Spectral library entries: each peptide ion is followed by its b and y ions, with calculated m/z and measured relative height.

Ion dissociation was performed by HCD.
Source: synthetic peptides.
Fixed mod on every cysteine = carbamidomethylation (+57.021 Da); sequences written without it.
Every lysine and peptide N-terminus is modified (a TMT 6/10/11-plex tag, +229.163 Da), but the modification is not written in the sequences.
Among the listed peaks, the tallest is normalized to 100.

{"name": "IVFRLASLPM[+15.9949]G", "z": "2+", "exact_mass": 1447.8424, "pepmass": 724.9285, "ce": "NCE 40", "m_z": [223.075, 320.127, 343.254, 429.792, 442.323, 465.310, 508.826, 565.368, 589.391, 613.895, 745.492, 929.613, 1016.645, 1129.729], "I": [36, 100, 51, 5, 67, 22, 67, 35, 31, 27, 9, 11, 36, 24], "annotation": ["y2", "y3", "b1", "b5^2+", "b2", "b6^2+", "b7^2+", "b8^2+", "b3", "b9^2+", "b4", "b6", "b7", "b8"]}

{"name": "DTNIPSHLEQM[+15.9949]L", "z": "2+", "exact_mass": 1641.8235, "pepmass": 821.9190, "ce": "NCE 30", "m_z": [132.102, 279.137, 345.197, 407.196, 446.245, 497.761, 536.238, 554.303, 560.288, 618.825, 649.323, 673.372, 682.854, 756.372, 770.425, 786.381, 857.457, 970.466, 994.516, 1107.600, 1236.642], "I": [2, 19, 29, 15, 5, 61, 6, 40, 33, 92, 6, 100, 99, 50, 6, 8, 31, 23, 36, 17, 20], "annotation": ["y1", "y2", "b1", "y3", "b2", "b7^2+", "y4", "b8^2+", "b3", "b9^2+", "y5", "b4", "b10^2+", "b11^2+", "b5", "y6", "b6", "y8", "b7", "b8", "b9"]}

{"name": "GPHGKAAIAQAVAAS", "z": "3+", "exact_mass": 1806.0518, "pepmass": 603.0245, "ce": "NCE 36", "m_z": [106.050, 177.087, 248.124, 261.155, 287.192, 468.295, 503.814, 521.303, 539.332, 595.874, 631.393, 695.422, 730.941, 780.475, 815.993], "I": [9, 21, 3, 3, 3, 9, 9, 6, 30, 30, 45, 67, 100, 21, 9], "annotation": ["y1", "y2", "y3", "b3^2+", "b1", "b5^2+", "b6^2+", "b3", "b7^2+", "b8^2+", "b9^2+", "b10^2+", "b11^2+", "b12^2+", "b13^2+"]}

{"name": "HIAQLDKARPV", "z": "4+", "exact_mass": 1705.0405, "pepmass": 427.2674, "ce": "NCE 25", "m_z": [118.086, 184.118, 215.139, 240.660, 276.179, 340.208, 367.229, 385.906, 396.750, 400.271, 409.585, 442.277, 457.785, 480.313, 497.977, 514.327, 551.350, 578.356, 613.875, 670.417, 679.409], "I": [4, 4, 6, 23, 25, 23, 67, 2, 2, 13, 6, 2, 40, 27, 4, 81, 17, 100, 48, 2, 4], "annotation": ["y1", "b1^2+", "y2", "b2^2+", "b3^2+", "b4^2+", "b1", "y8^3+", "b5^2+", "y5^2+", "y9^3+", "y4", "y6^2+", "b2", "b9^3+", "y7^2+", "b3", "y8^2+", "y9^2+", "y10^2+", "b4"]}

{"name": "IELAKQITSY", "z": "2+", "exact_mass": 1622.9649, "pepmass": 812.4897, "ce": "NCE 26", "m_z": [269.113, 343.254, 370.161, 472.297, 507.342, 571.371, 585.381, 611.304, 627.913, 656.418, 678.437, 721.953, 1039.599, 1141.734, 1152.683, 1254.819, 1281.725], "I": [3, 25, 2, 22, 14, 38, 13, 2, 100, 19, 91, 57, 8, 2, 8, 1, 14], "annotation": ["y2", "b1", "y3", "b2", "b5^2+", "b6^2+", "b3", "y5", "b7^2+", "b4", "b8^2+", "b9^2+", "y7", "b6", "y8", "b7", "y9"]}

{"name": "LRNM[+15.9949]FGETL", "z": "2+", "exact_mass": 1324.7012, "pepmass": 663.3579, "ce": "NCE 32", "m_z": [132.102, 233.150, 343.254, 380.720, 454.255, 482.765, 499.355, 547.287, 597.811, 613.398, 760.434, 907.502, 964.524, 983.461, 1093.566, 1194.614], "I": [16, 78, 10, 11, 8, 10, 7, 100, 70, 7, 2, 2, 3, 4, 15, 3], "annotation": ["y1", "y2", "b1", "b4^2+", "b5^2+", "b6^2+", "b2", "b7^2+", "b8^2+", "b3", "b4", "b5", "b6", "y8", "b7", "b8"]}

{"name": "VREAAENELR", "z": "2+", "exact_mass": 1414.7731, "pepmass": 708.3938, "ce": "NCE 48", "m_z": [175.119, 288.203, 329.239, 378.732, 417.246, 443.253, 485.340, 500.275, 531.289, 614.382, 685.419, 756.457, 802.405, 885.499, 931.448, 999.542], "I": [100, 45, 27, 3, 2, 10, 6, 5, 6, 5, 4, 5, 4, 6, 3, 5], "annotation": ["y1", "y2", "b1", "b5^2+", "y3", "b6^2+", "b2", "b7^2+", "y4", "b3", "b4", "b5", "y7", "b6", "y8", "b7"]}

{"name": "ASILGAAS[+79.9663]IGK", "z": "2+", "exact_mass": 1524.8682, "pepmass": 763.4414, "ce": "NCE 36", "m_z": [301.207, 376.276, 388.239, 433.297, 501.323, 614.407, 671.429, 742.466, 813.503], "I": [49, 100, 64, 56, 75, 60, 37, 36, 29], "annotation": ["b1", "y1", "b2", "y2", "b3", "b4", "b5", "b6", "b7"]}

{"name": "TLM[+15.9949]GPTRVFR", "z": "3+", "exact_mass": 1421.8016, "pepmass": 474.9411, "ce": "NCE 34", "m_z": [175.119, 289.182, 322.187, 339.706, 388.232, 416.743, 421.256, 444.302, 490.261, 501.784, 546.803, 591.337, 624.852, 648.359], "I": [72, 18, 21, 3, 16, 39, 37, 100, 4, 17, 5, 11, 14, 16], "annotation": ["y1", "y4^2+", "y2", "y5^2+", "y6^2+", "y7^2+", "y3", "b2", "y8^2+", "b7^2+", "y9^2+", "b3", "b9^2+", "b4"]}

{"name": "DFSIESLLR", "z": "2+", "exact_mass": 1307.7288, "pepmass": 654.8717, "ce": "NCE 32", "m_z": [175.119, 288.203, 345.197, 401.287, 488.319, 492.266, 579.298, 617.362, 692.382, 730.446, 817.478, 821.424, 908.456, 964.546, 1021.540, 1134.624], "I": [100, 5, 56, 4, 64, 15, 27, 11, 28, 7, 22, 68, 55, 54, 50, 37], "annotation": ["y1", "y2", "b1", "y3", "y4", "b2", "b3", "y5", "b4", "y6", "y7", "b5", "b6", "y8", "b7", "b8"]}